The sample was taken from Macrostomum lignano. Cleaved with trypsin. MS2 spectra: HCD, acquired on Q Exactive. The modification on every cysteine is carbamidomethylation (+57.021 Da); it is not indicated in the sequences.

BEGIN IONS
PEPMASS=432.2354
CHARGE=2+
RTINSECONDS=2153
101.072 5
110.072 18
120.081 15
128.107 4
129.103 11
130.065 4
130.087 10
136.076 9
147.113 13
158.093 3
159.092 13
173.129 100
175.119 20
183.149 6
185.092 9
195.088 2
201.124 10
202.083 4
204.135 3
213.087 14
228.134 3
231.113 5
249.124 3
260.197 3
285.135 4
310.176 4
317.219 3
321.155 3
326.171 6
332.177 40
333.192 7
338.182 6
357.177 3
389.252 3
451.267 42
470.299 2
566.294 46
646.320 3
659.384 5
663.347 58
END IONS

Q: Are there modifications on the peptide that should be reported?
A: Nope.

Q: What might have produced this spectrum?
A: SLPDLYR [98%]

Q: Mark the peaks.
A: [(173.129, "a2"), (663.347, "y5"), (566.294, "y4"), (451.267, "y3"), (332.177, "y5(2+)"), (175.119, "y1"), (213.087, "int PD"), (201.124, "b2"), (136.076, "imm(Y)"), (185.092, "int PD-CO"), (326.171, "int LPD"), (338.182, "y2"), (321.155, "y2-NH3"), (646.320, "y5-NH3"), (158.093, "y1-NH3")]

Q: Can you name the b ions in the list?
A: b2.

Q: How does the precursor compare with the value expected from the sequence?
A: The expected m/z is 432.2347, making the error +1.6 ppm.

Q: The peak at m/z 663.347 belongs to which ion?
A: m/z 663.347 is identified as y5, representing the last 5 residues (PDLYR), charge 1+.

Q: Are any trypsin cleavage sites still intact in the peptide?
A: Zero.